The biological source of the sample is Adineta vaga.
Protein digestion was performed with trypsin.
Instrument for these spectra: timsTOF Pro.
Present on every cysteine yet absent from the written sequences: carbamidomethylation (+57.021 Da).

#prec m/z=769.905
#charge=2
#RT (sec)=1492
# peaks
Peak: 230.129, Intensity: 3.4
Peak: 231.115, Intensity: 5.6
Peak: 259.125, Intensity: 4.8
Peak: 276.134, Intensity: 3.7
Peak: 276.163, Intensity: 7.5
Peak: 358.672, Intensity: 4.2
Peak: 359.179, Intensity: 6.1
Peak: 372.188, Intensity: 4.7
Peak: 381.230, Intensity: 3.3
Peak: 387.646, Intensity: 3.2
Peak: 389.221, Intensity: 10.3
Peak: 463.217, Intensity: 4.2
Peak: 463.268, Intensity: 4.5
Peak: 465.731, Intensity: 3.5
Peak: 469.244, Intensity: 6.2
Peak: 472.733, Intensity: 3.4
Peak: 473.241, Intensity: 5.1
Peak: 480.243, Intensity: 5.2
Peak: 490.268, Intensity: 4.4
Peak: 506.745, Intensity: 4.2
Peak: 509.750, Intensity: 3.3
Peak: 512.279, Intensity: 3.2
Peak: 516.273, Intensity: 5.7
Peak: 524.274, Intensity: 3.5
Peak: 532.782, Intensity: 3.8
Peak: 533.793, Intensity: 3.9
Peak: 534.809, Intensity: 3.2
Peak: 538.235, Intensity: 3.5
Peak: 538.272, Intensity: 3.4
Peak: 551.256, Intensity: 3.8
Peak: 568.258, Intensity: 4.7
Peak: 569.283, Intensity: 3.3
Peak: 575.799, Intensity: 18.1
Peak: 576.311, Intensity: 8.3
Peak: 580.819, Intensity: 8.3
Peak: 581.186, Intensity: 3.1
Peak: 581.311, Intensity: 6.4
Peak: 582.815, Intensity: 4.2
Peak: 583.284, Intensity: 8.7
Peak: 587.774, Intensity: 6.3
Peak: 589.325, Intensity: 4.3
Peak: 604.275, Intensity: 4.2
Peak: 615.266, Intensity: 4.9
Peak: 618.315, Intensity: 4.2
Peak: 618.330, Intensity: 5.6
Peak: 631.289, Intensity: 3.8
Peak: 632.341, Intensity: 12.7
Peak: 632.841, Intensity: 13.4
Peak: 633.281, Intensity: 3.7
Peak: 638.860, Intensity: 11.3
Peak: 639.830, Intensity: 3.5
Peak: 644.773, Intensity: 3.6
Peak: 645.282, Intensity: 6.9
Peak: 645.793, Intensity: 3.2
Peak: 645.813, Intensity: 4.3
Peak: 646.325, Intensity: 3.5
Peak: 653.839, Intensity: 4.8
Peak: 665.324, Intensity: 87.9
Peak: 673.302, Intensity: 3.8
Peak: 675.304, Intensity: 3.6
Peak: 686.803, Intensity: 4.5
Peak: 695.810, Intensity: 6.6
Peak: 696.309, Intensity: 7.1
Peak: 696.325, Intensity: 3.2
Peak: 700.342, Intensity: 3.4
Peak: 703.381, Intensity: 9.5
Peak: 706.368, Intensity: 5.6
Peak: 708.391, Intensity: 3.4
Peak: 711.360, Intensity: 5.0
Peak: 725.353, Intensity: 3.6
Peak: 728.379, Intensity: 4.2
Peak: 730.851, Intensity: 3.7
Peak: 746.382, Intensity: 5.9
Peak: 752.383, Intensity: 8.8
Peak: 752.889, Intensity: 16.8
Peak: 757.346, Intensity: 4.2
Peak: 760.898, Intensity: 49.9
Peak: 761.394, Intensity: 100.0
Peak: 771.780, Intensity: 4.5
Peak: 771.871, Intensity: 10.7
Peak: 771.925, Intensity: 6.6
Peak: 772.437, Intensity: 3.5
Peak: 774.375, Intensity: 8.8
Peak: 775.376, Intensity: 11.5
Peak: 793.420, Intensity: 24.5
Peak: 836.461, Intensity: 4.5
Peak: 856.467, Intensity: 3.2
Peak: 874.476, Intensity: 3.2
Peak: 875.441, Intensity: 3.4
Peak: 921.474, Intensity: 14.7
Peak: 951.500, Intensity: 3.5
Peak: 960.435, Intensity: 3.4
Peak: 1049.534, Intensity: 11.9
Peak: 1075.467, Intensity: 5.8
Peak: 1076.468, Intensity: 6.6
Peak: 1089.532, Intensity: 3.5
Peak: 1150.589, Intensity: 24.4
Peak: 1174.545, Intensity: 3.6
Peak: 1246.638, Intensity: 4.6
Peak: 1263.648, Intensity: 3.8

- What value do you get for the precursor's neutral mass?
  Taking the proton mass 1.00728 off the m/z and then multiplying by 2 gives 1537.795 Da.

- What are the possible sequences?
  {"QFITQQKPYETR": "99%"}

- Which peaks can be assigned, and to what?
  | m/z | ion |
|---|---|
| 276.163 | y2 |
| 665.324 | y5 |
| 793.420 | y6 |
| 921.474 | y7 |
| 1049.534 | y8 |
| 1150.589 | y9 |
| 575.799 | y9 2+ |
| 632.341 | y10 2+ |
| 276.134 | b2 |
| 389.221 | b3 |
| 490.268 | b4 |
| 618.330 | b5 |
| 746.382 | b6 |
| 874.476 | b7 |
| 1263.648 | b10 |
| 551.256 | y4-NH3 |
| 516.273 | y8-H2O 2+ |
| 1246.638 | y10-NH3 |
| 372.188 | b3-NH3 |
| 473.241 | b4-NH3 |
| 728.379 | b6-H2O |
| 856.467 | b7-H2O |
| 760.898 | prec-H2O 2+ |
| 761.394 | prec-NH3 2+ |
| 632.841 | y10 2+ isotope |

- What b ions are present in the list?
  b2, b3, b4, b5, b6, b7 and b10.

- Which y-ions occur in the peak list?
  y2, y5, y6, y7, y8, y9 and y10.

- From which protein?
  Dynein heavy chain (XAT740_LOCUS2662, A0A813SD90, Adineta ricciae), residues 2894 to 2905 (not unique: other genes encoding it, 11).

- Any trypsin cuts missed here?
  No site was missed.